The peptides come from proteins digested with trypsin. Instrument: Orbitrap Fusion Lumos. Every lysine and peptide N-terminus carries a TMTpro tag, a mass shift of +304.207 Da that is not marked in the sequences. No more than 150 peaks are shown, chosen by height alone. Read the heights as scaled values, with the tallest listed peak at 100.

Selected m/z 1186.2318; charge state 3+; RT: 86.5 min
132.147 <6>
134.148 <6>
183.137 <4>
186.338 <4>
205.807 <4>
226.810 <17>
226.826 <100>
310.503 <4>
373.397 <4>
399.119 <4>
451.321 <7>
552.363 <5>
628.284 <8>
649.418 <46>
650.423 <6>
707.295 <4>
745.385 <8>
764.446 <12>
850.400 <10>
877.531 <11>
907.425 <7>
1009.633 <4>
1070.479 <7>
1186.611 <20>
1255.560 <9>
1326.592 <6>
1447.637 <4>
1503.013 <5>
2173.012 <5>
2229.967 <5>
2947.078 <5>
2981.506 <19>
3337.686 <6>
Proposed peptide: GGD[Dehydrated]GNYGYNAATEEYGNMIDMGILDPTK
Probability correct: 35%
Precursor neutral mass: 3555.674 Da
Marked peaks: reporter (132.147) | reporter (134.148) | y1+ (451.321) | y2+ (552.363) | y3+ (649.418) | y3+ isotope (650.423) | y4+ (764.446) | b6+ (850.400) | y5+ (877.531) | b7+ (907.425) | b8+ (1070.479) | b10+ (1255.560) | b11+ (1326.592)